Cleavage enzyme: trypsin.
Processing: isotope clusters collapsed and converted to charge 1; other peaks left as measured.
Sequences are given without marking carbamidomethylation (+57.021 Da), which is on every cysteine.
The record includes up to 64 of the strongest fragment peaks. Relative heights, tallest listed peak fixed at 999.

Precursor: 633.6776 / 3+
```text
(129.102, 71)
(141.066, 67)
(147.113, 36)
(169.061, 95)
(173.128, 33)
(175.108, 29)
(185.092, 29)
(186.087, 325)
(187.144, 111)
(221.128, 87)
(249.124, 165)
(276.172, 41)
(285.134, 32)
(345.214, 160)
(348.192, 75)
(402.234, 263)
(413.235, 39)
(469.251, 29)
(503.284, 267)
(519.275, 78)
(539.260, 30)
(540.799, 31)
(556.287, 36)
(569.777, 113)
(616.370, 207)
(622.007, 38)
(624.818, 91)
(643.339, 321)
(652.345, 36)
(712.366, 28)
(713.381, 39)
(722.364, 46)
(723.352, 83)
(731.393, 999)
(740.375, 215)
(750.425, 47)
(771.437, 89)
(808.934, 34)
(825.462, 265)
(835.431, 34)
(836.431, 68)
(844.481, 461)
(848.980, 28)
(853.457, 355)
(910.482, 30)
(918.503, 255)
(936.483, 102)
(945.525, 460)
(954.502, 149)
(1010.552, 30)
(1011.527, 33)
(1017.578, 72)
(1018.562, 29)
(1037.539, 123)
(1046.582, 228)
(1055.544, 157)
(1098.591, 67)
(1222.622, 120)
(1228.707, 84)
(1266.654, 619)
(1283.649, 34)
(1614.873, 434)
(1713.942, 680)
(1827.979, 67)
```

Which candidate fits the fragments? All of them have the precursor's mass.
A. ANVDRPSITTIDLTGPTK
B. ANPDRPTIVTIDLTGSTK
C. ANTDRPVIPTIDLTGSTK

Final answer: A, ANVDRPSITTIDLTGPTK.

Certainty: high
Ion assignments: 147.113: y1; 345.214: y3; 402.234: y4; 503.284: y5; 616.370: y6; 731.393: y7; 844.481: y8; 945.525: y9; 1046.582: y10; 750.425: y14^2; 1614.873: y15; 1713.942: y16; 1827.979: y17; 186.087: b2; 556.287: b5; 740.375: b7; 853.457: b8; 954.502: b9; 1055.544: b10; 1283.649: b12; 129.102: y1-H2O; 713.381: y7-H2O; 169.061: b2-NH3; 539.260: b5-NH3; 722.364: b7-H2O; 723.352: b7-NH3; 835.431: b8-H2O; 836.431: b8-NH3; 936.483: b9-H2O; 1037.539: b10-H2O; 519.275: b10-H2O^2; 1266.654: b12-NH3; 825.462: a8; 185.092: int PS